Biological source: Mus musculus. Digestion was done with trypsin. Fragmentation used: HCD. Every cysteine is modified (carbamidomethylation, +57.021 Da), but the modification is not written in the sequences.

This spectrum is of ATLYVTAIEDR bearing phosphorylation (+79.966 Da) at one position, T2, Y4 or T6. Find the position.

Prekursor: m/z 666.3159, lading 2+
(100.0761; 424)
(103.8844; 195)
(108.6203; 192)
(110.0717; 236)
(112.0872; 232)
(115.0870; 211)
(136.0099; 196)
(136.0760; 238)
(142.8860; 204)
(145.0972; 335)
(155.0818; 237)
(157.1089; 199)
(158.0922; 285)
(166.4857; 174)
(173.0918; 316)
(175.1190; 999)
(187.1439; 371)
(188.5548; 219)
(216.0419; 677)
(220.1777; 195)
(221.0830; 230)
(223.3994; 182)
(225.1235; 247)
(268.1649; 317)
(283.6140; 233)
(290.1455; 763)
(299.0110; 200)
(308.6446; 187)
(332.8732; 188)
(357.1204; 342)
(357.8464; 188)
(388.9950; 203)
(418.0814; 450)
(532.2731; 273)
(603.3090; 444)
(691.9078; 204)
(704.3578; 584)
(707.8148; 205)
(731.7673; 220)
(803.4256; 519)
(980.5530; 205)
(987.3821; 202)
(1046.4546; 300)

It is Y4, and not T2, that fits b2 at 173.0918 and y8 at 1046.4546. The fragment evidence, y6 at 704.3578 and y7 at 803.4256, agrees with Y4 but not with T6. Site = Y4; peptide = ATLY[+79.9663]VTAIEDR.

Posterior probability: 0.98
Identified fragments: [(112.0872, "immonium R-17"), (136.0760, "immonium Y"), (145.0972, "a2"), (155.0818, "b2-18"), (157.1089, "y1-18"), (158.0922, "y1-17"), (173.0918, "b2"), (175.1190, "y1"), (216.0419, "immonium Y(ph)"), (268.1649, "b3-18"), (290.1455, "y2"), (357.1204, "LY[+79.9663] internal"), (532.2731, "y4"), (603.3090, "y5"), (704.3578, "y6"), (803.4256, "y7"), (1046.4546, "y8")]